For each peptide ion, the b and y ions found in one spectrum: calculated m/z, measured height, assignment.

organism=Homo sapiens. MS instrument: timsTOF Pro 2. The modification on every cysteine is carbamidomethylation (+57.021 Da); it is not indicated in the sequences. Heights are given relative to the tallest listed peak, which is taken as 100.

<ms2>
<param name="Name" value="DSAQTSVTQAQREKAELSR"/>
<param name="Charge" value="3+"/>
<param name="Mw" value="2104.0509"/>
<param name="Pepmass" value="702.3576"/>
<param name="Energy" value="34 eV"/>
<moz>203.066 274.103 352.208 375.235 402.162 494.780 503.210 558.810 575.315 594.328 658.357 689.310 703.410 708.881 758.416 801.932 852.455 916.485 952.003</moz>
<RelativeIntensity>48.2 8.6 36.0 17.3 30.2 60.4 42.5 20.1 34.5 27.3 47.5 15.1 7.2 79.2 18.7 100.0 45.3 32.4 21.6</RelativeIntensity>
<annotation>"b2" "b3" "y6^2" "y3" "b4" "y8^2" "b5" "y9^2" "y5" "y10^2" "y11^2" "b7" "y6" "y12^2" "y13^2" "y14^2" "y15^2" "y16^2" "y17^2"</annotation>
</ms2>

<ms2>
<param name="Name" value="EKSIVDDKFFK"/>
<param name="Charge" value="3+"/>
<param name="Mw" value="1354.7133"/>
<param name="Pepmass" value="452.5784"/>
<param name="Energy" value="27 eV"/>
<moz>258.145 441.250 458.261 787.383 799.398 898.467</moz>
<RelativeIntensity>53.3 53.3 16.7 40.0 100.0 43.3</RelativeIntensity>
<annotation>"b2" "y3" "b4" "b7" "y6" "y7"</annotation>
</ms2>

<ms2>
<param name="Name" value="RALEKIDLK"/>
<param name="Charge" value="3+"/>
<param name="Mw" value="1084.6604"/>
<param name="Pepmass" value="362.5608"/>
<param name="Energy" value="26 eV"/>
<moz>228.146 260.197 299.687 341.230 375.224 470.272 470.285 488.308 598.367 826.478</moz>
<RelativeIntensity>63.8 81.2 58.0 30.4 56.5 100.0 60.9 40.6 68.1 17.4</RelativeIntensity>
<annotation>"b2" "y2" "b5^2" "b3" "y3" "b4" "b8^2" "y4" "b5" "b7"</annotation>
</ms2>

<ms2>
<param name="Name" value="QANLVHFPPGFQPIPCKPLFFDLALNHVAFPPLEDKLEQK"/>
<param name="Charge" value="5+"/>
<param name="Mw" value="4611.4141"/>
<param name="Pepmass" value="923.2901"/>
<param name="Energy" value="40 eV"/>
<moz>427.230 526.298 598.830 645.393 663.357 668.844 717.370 889.463 939.510 1061.553 1089.084 1145.104 1196.652 1208.621 1292.694 1336.680 1341.220 1414.758 1533.810</moz>
<RelativeIntensity>48.1 44.4 62.9 62.9 100.0 46.3 96.3 88.9 68.5 94.4 55.6 53.7 50.0 50.0 18.5 18.5 92.6 90.7 18.5</RelativeIntensity>
<annotation>"b4" "b5" "y10^2" "y5" "b6" "b12^2" "b13^2" "y7" "y16^2" "b10" "y19^2" "b20^2" "y10" "b11" "y22^2" "b12" "y23^2" "y12" "y26^2"</annotation>
</ms2>